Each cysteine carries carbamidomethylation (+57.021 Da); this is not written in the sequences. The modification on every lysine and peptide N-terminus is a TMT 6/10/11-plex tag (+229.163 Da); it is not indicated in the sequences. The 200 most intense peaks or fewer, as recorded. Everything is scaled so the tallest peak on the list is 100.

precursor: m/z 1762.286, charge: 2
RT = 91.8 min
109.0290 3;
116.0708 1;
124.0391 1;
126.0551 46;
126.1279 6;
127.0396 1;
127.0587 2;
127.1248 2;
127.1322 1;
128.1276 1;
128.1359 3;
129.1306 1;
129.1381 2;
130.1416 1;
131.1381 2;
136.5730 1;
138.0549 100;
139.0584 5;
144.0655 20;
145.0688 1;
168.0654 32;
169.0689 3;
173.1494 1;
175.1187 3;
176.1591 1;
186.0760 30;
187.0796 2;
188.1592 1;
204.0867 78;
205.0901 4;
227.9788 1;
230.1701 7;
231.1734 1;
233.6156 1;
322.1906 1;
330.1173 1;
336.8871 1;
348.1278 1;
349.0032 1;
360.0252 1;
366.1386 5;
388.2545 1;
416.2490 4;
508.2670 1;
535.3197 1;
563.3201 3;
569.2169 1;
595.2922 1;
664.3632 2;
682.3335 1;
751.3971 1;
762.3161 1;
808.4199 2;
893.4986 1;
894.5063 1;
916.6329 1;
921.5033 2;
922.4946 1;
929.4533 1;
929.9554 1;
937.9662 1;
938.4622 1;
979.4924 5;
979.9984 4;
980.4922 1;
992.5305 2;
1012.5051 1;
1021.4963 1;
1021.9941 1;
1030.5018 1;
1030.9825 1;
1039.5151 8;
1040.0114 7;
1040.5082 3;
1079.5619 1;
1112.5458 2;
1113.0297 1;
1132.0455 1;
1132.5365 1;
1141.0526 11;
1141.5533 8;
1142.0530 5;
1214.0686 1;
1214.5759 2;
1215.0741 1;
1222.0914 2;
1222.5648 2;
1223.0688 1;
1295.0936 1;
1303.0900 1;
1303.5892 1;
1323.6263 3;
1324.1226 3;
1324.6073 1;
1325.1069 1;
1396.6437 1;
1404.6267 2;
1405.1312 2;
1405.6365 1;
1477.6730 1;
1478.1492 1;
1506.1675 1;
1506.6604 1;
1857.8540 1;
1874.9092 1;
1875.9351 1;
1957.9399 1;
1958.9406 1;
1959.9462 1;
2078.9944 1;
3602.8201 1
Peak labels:
ion	m/z
reporter ion	126.1279
reporter ion	127.1248
reporter ion	127.1322
reporter ion	128.1276
reporter ion	128.1359
reporter ion	129.1306
reporter ion	129.1381
reporter ion	130.1416
reporter ion	131.1381
ox HexNAc fragment	138.0549
ox HexNAc fragment isotope	139.0584
ox HexNAc fragment	144.0655
ox HexNAc fragment isotope	145.0688
ox HexNAc-2H2O	168.0654
ox HexNAc-2H2O isotope	169.0689
y1	175.1187
ox HexNAc-H2O	186.0760
ox HexNAc-H2O isotope	187.0796
ox HexNAc	204.0867
ox HexNAc isotope	205.0901
cleaved tag	230.1701
cleaved tag isotope	231.1734
ox HexHexNAc	366.1386
a1	388.2545
b1	416.2490
b2	563.3201
b3	664.3632
b5	808.4199
b6	921.5033
b7	992.5305
Y1++	1039.5151
Y1++ isotope	1040.0114
Y1++ 2nd isotope	1040.5082
Y1+Fuc++	1112.5458
Y2++	1141.0526
Y2++ isotope	1141.5533
Y2++ 2nd isotope	1142.0530
Y2+Fuc++	1214.0686
Y2+Fuc++ isotope	1214.5759
Y2+Fuc++ 2nd isotope	1215.0741
Y3++	1222.0914
Y4++	1303.0900
Y4++ isotope	1303.5892
ID: WFTSGLASNSSWFR with an N-glycan of about 1648 Da, composition not settled, taking the precursor as the M+1 isotope peak
Probability: 0.90
Lower-ranked matches: none close
Neutral mass: 3522.557 Da

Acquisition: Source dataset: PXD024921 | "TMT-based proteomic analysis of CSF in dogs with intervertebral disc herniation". Organism: Canis lupus familiaris. The study profiles cerebrospinal fluid proteins in dogs with intervertebral disc herniation and in healthy control dogs, to find disease-related proteins and pathways. Nine affected and six healthy dogs were labelled with TMT 10-plex across two multiplexed experiments, each including a pooled internal standard. Metabolomics was done separately. Sample details: material: cerebrospinal fluid; multiplexed groups: intervertebral disc herniation and healthy control, with pooled internal standard. Proteins were proteolysed with trypsin. Mass spectrometer: Q Exactive Plus.